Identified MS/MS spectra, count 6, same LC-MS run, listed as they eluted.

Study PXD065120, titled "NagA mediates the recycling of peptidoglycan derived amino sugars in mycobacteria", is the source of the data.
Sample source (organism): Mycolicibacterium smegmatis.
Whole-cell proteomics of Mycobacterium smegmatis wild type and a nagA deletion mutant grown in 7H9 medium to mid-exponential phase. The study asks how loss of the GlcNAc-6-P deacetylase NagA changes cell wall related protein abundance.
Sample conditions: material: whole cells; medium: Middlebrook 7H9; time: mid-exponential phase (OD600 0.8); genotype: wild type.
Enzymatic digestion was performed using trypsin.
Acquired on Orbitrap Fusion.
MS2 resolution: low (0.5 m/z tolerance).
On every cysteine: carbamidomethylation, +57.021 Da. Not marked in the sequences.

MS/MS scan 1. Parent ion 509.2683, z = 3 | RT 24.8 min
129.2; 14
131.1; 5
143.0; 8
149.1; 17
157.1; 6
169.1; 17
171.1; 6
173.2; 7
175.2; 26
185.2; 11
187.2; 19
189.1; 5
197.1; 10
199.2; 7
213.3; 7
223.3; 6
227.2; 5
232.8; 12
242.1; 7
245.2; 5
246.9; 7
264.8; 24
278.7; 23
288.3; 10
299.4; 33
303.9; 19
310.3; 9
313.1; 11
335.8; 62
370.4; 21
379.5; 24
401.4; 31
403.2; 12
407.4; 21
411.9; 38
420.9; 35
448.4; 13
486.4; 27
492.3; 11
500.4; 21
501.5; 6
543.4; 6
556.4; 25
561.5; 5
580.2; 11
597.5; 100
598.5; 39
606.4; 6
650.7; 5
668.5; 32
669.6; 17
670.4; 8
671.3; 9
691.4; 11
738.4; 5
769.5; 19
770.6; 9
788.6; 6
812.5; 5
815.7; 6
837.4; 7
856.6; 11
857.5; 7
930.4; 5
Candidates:
* M(+15.99)RDHNSTAPVLIR (prob. 99%)
PTMs: oxidation on M1 | Elemental formula: C63H108N22O20S | Theoretical neutral mass: 1524.7831 Da | Matched intensity: 54% | Backbone bonds with an ion: 9 of 12 | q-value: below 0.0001 | Residues whose order the peaks leave open: M1-H4
Assigned peaks: 157.1 -> y1-18 | 175.2 -> y1 | 278.7 -> b4^2+ | 288.3 -> y2 | 299.4 -> y5^2+ | 335.8 -> b5^2+ | 379.5 -> b6^2+ | 401.4 -> y3 | 420.9 -> b7-18^2+ | 500.4 -> y4 | 501.5 -> y4 isotope | 556.4 -> b4 | 597.5 -> y5 | 598.5 -> y5 isotope | 668.5 -> y6 | 669.6 -> y6 isotope | 670.4 -> b5 | 769.5 -> y7 | 770.6 -> y7 isotope | 856.6 -> y8 | 857.5 -> y8 isotope

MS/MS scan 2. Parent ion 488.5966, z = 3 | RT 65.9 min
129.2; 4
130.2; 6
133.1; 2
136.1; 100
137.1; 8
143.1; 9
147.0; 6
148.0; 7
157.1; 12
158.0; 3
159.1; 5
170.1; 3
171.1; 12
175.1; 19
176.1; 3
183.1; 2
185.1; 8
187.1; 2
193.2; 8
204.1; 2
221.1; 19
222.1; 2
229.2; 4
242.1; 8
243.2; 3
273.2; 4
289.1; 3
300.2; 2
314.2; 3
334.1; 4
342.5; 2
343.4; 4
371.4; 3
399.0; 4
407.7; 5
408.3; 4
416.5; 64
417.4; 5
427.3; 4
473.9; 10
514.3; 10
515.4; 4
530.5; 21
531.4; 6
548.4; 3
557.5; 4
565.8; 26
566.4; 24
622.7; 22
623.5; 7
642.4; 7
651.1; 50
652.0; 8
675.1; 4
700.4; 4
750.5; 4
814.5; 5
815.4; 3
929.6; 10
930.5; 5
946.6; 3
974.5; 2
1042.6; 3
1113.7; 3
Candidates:
* YGLALDNWSIRR (prob. 99%)
PTMs: none | Elemental formula: C66H102N20O18 | Theoretical neutral mass: 1462.7681 Da | Matched intensity: 65% | Backbone bonds with an ion: 7 of 11 | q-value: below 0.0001 | Residues whose order the peaks leave open: N7-R11
Assigned peaks: 136.1 -> immonium Y | 157.1 -> y1-18 | 159.1 -> immonium W | 175.1 -> y1 | 193.2 -> a2 | 221.1 -> b2 | 314.2 -> y2-17 | 334.1 -> b3 | 416.5 -> y6^2+ | 473.9 -> y7^2+ | 514.3 -> y4-17 | 515.4 -> y4-17 isotope | 530.5 -> y8^2+ | 565.8 -> y9^2+ | 622.7 -> y10^2+ | 651.1 -> y11^2+ | 700.4 -> y5-17 | 929.6 -> y7-17 | 930.5 -> y7-17 isotope | 946.6 -> y7

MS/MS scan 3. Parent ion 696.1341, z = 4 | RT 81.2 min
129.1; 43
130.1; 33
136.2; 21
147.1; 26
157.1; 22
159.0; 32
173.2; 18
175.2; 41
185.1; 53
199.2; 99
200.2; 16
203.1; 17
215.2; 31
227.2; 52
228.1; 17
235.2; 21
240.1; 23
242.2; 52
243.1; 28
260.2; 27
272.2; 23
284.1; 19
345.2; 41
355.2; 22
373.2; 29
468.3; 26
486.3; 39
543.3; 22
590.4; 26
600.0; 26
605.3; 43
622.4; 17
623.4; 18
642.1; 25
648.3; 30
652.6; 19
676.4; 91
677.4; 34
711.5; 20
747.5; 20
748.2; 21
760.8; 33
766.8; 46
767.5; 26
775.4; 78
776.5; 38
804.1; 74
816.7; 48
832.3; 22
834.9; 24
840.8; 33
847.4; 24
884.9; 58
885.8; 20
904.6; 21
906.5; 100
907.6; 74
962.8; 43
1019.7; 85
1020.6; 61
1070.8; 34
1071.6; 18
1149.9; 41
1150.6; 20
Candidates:
* ILEQGTTDGVHVLDRPIVLFTTTGAK (prob. 90%)
PTMs: none | Elemental formula: C124H205N33O39 | Theoretical neutral mass: 2780.5072 Da | Matched intensity: 21% | Backbone bonds with an ion: 7 of 25 | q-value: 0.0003 | Residues whose order the peaks leave open: E3-Q4, G5-T6, T7-D8, G9-V10, H11-D14, R15-A25
Assigned peaks: 129.1 -> y1-18 | 147.1 -> y1 | 199.2 -> a2 | 227.2 -> b2 | 642.1 -> y18^3+ or b6 | 652.6 -> y12^2+ | 766.8 -> y14^2+ or y22^3+ | 884.9 -> y16^2+ | 962.8 -> y18^2+ | 1070.8 -> y20^2+ | 1149.9 -> y22^2+

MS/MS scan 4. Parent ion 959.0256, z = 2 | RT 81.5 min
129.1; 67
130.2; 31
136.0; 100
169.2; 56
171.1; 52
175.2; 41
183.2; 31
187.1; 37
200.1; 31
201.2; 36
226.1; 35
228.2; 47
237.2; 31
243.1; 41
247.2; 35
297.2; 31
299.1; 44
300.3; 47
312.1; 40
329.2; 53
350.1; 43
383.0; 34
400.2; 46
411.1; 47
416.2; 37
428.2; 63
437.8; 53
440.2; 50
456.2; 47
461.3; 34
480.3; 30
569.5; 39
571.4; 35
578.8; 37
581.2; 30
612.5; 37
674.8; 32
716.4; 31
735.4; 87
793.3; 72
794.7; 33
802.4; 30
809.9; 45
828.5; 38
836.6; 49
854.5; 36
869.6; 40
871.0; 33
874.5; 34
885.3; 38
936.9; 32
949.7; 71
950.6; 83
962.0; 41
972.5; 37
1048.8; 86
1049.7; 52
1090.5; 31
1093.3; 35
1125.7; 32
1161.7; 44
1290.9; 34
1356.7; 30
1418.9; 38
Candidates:
* VAQEAGAELVLTGFDRLK (prob. 99%)
PTMs: none | Elemental formula: C85H141N23O27 | Theoretical neutral mass: 1916.0367 Da | Matched intensity: 23% | Backbone bonds with an ion: 10 of 17 | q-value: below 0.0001 | Residues whose order the peaks leave open: V1-A2, G6-A7, V10-L11, G13-D15, R16-K18
Assigned peaks: 129.1 -> y1-18 | 171.1 -> b2 | 299.1 -> b3 | 416.2 -> y3 | 428.2 -> b4 | 735.4 -> y6 | 836.6 -> y7 | 1048.8 -> y9 | 1049.7 -> y9 isotope | 1161.7 -> y10 | 1290.9 -> y11 | 1418.9 -> y13

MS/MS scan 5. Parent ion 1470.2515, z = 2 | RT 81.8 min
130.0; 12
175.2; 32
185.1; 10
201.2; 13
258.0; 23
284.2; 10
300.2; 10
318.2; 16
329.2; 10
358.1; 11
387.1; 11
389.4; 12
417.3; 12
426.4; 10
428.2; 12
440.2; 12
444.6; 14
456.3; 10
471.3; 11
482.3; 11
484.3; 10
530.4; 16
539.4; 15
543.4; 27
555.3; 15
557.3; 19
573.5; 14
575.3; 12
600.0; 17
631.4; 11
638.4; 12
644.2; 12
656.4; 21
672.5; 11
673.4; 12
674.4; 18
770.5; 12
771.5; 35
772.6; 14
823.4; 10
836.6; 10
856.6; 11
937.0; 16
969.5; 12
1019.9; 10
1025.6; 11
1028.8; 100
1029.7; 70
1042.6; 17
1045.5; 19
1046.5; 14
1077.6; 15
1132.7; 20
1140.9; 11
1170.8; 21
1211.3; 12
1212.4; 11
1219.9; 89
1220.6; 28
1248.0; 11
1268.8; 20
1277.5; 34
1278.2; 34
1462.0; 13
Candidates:
* LTGDDVPADLAALTGKDEDRDVEVVAVR (prob. 90%)
PTMs: none | Elemental formula: C124H207N35O47 | Theoretical neutral mass: 2938.4884 Da | Matched intensity: 36% | Backbone bonds with an ion: 8 of 27 | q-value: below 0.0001 | Residues whose order the peaks leave open: L1-D4, V6-D9, L10-D19, R20-D21, V24-V27
Assigned peaks: 175.2 -> y1 | 387.1 -> b4 | 426.4 -> y4-18 | 484.3 -> b5-18 | 543.4 -> y5 | 672.5 -> y6 | 771.5 -> y7 | 772.6 -> y7 isotope | 856.6 -> a9 | 969.5 -> a10 | 1025.6 -> y9-17 | 1028.8 -> y19^2+ | 1042.6 -> y9 | 1219.9 -> y23^2+ | 1277.5 -> y24^2+

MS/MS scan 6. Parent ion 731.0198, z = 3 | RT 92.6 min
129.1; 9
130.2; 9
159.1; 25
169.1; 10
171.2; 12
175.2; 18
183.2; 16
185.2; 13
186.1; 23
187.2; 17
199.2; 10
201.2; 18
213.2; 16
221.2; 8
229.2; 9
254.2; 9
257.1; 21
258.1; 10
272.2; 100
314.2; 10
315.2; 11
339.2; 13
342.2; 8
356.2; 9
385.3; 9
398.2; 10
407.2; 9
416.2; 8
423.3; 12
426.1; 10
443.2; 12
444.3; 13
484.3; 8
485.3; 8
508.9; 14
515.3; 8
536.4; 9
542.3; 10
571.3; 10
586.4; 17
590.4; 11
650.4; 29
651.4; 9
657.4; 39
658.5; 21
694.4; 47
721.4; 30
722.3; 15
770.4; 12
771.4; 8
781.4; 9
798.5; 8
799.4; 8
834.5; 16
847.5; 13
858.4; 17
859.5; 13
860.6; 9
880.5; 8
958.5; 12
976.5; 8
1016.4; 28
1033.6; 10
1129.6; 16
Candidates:
* ANAWQQVVEDDTLANIM(+15.99)TR (prob. 99%)
PTMs: oxidation on M17 | Elemental formula: C92H147N27O33S | Theoretical neutral mass: 2190.0375 Da | Matched intensity: 29% | Backbone bonds with an ion: 11 of 18 | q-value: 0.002 | Residues whose order the peaks leave open: A1-N2, Q5-V7, V8-T12
Assigned peaks: 159.1 -> immonium W | 169.1 -> b2-17 | 175.2 -> y1 | 186.1 -> b2 | 229.2 -> a3 | 257.1 -> b3 | 423.3 -> y3 | 443.2 -> b4 | 536.4 -> y4 | 571.3 -> b5 or b10^2+ | 650.4 -> y5 | 651.4 -> y5 isotope | 721.4 -> y6 | 722.3 -> y6 isotope | 770.4 -> a7 | 798.5 -> b7 | 834.5 -> y7 | 958.5 -> b17^2+